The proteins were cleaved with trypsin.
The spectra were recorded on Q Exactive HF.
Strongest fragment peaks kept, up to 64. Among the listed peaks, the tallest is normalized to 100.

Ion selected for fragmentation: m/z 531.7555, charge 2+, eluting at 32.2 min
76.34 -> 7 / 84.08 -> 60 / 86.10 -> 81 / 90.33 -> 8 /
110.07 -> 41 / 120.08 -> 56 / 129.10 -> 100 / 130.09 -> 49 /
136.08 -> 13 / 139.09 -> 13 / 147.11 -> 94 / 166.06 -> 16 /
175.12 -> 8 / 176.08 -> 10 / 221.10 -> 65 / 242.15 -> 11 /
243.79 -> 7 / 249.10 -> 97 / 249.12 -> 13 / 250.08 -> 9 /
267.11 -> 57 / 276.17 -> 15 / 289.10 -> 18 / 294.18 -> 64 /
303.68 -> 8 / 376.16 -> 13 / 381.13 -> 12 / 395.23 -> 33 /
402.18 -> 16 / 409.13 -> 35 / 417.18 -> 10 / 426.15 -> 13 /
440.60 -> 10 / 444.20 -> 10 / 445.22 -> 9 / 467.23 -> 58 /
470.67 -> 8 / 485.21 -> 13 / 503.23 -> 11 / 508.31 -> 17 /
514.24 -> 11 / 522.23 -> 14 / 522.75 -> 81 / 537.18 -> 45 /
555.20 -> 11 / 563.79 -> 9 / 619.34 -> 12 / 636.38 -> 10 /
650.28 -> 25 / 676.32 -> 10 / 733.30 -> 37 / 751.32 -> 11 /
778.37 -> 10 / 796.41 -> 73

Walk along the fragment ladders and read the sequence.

The 2+ precursor ion, m/z 531.7555, has neutral mass 1061.496 Da.

From the C-terminus, the y series, with water plus one proton (19.018) as its origin:
y1 147.11: +128.09 = K
y2 294.18: +147.07 = F
y3 395.23: +101.05 = T
y4 508.31: +113.08 = L/I
y5 636.38: +128.07 = Q
y6 796.41: +160.03 = C(+57.02)
Mass difference, last y ion to MH+: 266.09 = possibly E + H (order not shown)

Reading from the N-terminal end, the b series starts at a proton (1.007):
b2 267.11: +266.10 = possibly E + H (order not shown)
b4 555.20: +288.09 = possibly C(+57.02) + Q (order not shown)

Together the steps give <266.10>C[Carbamidomethyl]QLTFK, with each open stretch written as its mass. L = Leu or Ile.

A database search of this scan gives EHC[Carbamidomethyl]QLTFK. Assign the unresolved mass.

266.10: EH, 266.102 by calculation
Calculated mass 1061.496 Da; observed 1061.496 Da.

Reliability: 0.99
Annotation: 147.11 [y1]; 294.18 [y2]; 395.23 [y3]; 508.31 [y4]; 636.38 [y5]; 796.41 [y6]; 467.23 [y7^2]; 267.11 [b2]; 555.20 [b4]; 129.10 [y1-H2O]; 130.09 [y1-NH3]; 276.17 [y2-H2O]; 619.34 [y5-NH3]; 249.10 [b2-H2O]; 409.13 [b3-H2O]; 537.18 [b4-H2O]; 650.28 [b5-H2O]; 751.32 [b6-H2O]; 376.16 [b6-H2O^2]; 522.75 [parent-H2O^2]; 242.15 [int(QL)]; 249.12 [int(TF)]; 289.10 [int(C[Carbamidomethyl]Q)]; 402.18 [int(C[Carbamidomethyl]QL)]; 426.15 [int(HC[Carbamidomethyl]Q)]; 84.08 [imm(K-NH3)]; 86.10 [imm(L/I)]; 110.07 [imm(H)]; 120.08 [imm(F)]